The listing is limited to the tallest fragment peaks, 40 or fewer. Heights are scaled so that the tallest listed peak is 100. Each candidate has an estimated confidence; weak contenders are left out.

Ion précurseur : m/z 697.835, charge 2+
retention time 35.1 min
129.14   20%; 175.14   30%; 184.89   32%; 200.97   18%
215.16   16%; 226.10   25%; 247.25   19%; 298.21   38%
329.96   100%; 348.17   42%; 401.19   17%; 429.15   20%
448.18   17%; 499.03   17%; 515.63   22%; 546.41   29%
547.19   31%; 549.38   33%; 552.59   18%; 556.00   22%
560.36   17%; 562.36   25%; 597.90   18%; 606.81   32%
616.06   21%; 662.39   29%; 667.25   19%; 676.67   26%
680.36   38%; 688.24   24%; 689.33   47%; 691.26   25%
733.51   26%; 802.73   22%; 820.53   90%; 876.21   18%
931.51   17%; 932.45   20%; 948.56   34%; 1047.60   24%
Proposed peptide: EAM[+15.9949]VQSALTSADR
Match confidence: firm, 99%
Theoretical neutral mass: 1393.6507 Da | Share of listed intensity explained: 33% | Cleavages seen: 8 of 12 | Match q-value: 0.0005 | Precursor neutral mass: 1393.655 Da | Stretches of unproven order: E1-A2, A7-L8, S10-D12
What each peak is: 820.53 y8 | 348.17 b3 | 948.56 y9 | 549.38 y5 | 175.14 y1 | 662.39 y6 or b6 | 733.51 y7 | 1047.60 y10 | 429.15 b4-H2O | 597.90 y11 2+ | 448.18 y4 | 931.51 y9-NH3

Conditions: Material from Methylorubrum extorquens PA1 was analysed. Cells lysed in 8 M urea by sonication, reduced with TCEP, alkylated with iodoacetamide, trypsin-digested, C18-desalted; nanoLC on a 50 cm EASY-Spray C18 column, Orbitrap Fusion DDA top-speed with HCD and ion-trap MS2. Conditions of this sample: strain: PA1; material: bacterial cells. Proteins were proteolysed with trypsin. Peptides were fragmented with HCD and the spectra were recorded on Orbitrap Fusion. Fragment tolerance: 0.5 m/z.